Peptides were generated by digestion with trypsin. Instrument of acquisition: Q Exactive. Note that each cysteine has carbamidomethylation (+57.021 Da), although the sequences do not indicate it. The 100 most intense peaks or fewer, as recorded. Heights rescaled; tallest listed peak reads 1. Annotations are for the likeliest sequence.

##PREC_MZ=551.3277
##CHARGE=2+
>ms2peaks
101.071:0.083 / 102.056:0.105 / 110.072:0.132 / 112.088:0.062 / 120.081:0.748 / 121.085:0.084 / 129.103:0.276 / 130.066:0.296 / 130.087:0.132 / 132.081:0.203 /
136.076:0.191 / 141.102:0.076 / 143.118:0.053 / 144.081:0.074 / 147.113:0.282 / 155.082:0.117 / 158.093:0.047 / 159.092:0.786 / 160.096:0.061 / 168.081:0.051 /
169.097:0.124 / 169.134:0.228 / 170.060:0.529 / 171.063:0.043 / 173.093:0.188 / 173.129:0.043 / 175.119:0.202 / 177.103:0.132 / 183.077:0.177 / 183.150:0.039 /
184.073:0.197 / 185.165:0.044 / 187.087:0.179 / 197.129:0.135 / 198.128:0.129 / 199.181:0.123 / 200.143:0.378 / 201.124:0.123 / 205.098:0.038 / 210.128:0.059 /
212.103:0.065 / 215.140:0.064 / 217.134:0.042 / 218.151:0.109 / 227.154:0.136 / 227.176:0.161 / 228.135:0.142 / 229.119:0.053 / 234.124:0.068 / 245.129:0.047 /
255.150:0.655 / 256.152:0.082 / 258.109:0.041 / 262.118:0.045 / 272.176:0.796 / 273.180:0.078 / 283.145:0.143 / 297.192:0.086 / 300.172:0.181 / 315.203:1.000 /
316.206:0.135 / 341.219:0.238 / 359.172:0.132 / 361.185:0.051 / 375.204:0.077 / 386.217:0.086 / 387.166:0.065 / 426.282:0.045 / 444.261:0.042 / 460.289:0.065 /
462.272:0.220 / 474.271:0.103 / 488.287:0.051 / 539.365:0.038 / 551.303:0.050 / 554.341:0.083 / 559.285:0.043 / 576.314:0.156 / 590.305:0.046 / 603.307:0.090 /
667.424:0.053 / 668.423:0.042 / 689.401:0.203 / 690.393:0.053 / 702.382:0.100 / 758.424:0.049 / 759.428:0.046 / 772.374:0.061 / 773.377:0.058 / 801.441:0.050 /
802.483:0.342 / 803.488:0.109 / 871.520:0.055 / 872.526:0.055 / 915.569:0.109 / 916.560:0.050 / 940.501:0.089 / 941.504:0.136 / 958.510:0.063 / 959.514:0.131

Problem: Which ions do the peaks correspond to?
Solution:
y1 +K 147.113
y2 +A 218.151
y3 +P 315.203
y4 +F 462.272
y5 +N 576.314
y6 +L 689.401
y7 +L 802.483
y8 +L 915.569
b2 +WL 300.172
y1-H2O 129.103
y1-NH3 130.087
y2-NH3 201.124
y3-H2O 297.192
y4-H2O 444.261
y5-NH3 559.285
a2 272.176
internal LLN 341.219
internal NFP 359.172
internal LNF 375.204
internal LLNF 488.287
Imm-F 120.081
Imm-W 159.092
Imm-F isotope 121.085
Imm-W isotope 160.096
a2 isotope 273.180
y3 isotope 316.206
y7 isotope 803.488

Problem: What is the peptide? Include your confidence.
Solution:
#1 WLLLNFPAK 99%

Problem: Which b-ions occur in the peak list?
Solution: b2.